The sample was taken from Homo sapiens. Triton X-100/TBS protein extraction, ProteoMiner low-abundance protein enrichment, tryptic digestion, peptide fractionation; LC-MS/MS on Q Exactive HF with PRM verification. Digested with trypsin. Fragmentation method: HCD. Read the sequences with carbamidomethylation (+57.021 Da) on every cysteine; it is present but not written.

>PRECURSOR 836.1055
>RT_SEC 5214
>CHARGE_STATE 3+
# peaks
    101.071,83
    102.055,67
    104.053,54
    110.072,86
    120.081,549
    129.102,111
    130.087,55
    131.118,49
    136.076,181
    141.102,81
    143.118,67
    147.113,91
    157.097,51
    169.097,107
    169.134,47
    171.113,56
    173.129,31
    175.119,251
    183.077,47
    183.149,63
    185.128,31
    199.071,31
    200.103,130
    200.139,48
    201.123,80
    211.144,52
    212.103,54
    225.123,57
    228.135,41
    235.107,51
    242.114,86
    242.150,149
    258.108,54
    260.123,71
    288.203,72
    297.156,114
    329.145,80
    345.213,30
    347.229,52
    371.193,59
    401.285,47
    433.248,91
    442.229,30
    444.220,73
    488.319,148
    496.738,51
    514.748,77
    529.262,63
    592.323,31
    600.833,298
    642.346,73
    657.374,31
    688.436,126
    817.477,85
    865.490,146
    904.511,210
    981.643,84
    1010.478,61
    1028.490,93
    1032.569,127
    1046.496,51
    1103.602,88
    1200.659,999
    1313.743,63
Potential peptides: {"IQEASLSTESFLPAQSESISLIR": "99%"}
Formula: C109H180N28O39
Theoretical neutral mass: 2505.2962 Da
Explained intensity: 71%
Cleavages seen: 17 of 22
Source protein: Centriolar coiled-coil protein of 110 kDa (CCP110, O43303)
Location: 15-37
Organism: Homo sapiens
Neutral mass: 2505.295 Da
Residues whose order the peaks leave open: I1-Q2, S7-S10, S18-I19
Fragment ions:
y1: 175.119
y2: 288.203
y3: 401.285
y4: 488.319
y6: 688.436
y7: 817.477
y8: 904.511
y9: 1032.569
y10: 1103.602
y11: 1200.659
y11^2: 600.833
y12: 1313.743
y12^2: 657.374
b2: 242.150
b3: 371.193
b4: 442.229
b5: 529.262
b6: 642.346
b10: 1046.496
y11-NH3^2: 592.323
b2-NH3: 225.123
b10-H2O: 1028.490
int. PA-CO: 141.102
int. PA: 169.097
int. SL-CO: 173.129
int. LP-CO: 183.149
int. AQ: 200.103
int. SL: 201.123
int. LP: 211.144
int. SF: 235.107
int. QE: 258.108
int. PAQ: 297.156
int. QEA: 329.145
imm(Q): 101.071
imm(E): 102.055
imm(F): 120.081